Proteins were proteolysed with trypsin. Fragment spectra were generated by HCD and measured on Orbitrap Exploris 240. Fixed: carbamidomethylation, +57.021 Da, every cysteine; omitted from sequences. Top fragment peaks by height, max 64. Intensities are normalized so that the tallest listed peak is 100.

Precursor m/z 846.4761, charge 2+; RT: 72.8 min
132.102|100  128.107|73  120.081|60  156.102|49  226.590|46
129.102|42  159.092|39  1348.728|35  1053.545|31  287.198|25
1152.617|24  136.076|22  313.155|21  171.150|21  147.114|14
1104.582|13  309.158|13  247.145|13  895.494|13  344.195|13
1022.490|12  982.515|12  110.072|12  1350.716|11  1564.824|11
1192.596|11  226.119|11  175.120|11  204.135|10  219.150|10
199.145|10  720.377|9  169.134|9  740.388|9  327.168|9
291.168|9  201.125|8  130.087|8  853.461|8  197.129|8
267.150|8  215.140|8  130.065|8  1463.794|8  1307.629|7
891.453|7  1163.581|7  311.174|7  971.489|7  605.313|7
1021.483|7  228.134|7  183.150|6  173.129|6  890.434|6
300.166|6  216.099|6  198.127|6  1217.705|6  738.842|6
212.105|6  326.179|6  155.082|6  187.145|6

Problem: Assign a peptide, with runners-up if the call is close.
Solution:
1. KTNPVVAEIFSLMSR (confidence 90%)

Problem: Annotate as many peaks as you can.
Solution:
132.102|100 [none]  128.107|73 [none]  120.081|60 [imm F]  156.102|49 [none]  226.590|46 [none]
129.102|42 [none]  159.092|39 [none]  1348.728|35 [y12]  1053.545|31 [y9]  287.198|25 [none]
1152.617|24 [y10]  136.076|22 [none]  313.155|21 [TNP internal]  171.150|21 [none]  147.114|14 [none]
1104.582|13 [none]  309.158|13 [none]  247.145|13 [none]  895.494|13 [none]  344.195|13 [b3]
1022.490|12 [none]  982.515|12 [y8]  110.072|12 [none]  1350.716|11 [none]  1564.824|11 [none]
1192.596|11 [none]  226.119|11 [none]  175.120|11 [y1]  204.135|10 [none]  219.150|10 [none]
199.145|10 [none]  720.377|9 [none]  169.134|9 [none]  740.388|9 [y6]  327.168|9 [b3-NH3]
291.168|9 [none]  201.125|8 [none]  130.087|8 [none]  853.461|8 [y7]  197.129|8 [none]
267.150|8 [none]  215.140|8 [none]  130.065|8 [none]  1463.794|8 [none]  1307.629|7 [none]
891.453|7 [none]  1163.581|7 [none]  311.174|7 [NPV internal]  971.489|7 [none]  605.313|7 [none]
1021.483|7 [none]  228.134|7 [none]  183.150|6 [none]  173.129|6 [none]  890.434|6 [none]
300.166|6 [none]  216.099|6 [none]  198.127|6 [none]  1217.705|6 [none]  738.842|6 [none]
212.105|6 [none]  326.179|6 [b3-H2O]  155.082|6 [none]  187.145|6 [none]

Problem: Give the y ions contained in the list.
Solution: y1, y6, y7, y8, y9, y10 and y12.

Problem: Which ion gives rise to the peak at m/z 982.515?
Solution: m/z 982.515 is identified as y8, representing the last 8 residues (EIFSLMSR), charge 1+.

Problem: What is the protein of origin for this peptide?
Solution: Magnesium-protoporphyrin IX monomethyl ester [oxidative] cyclase, chloroplastic (CRD1, Q9M591), residues 159 to 173.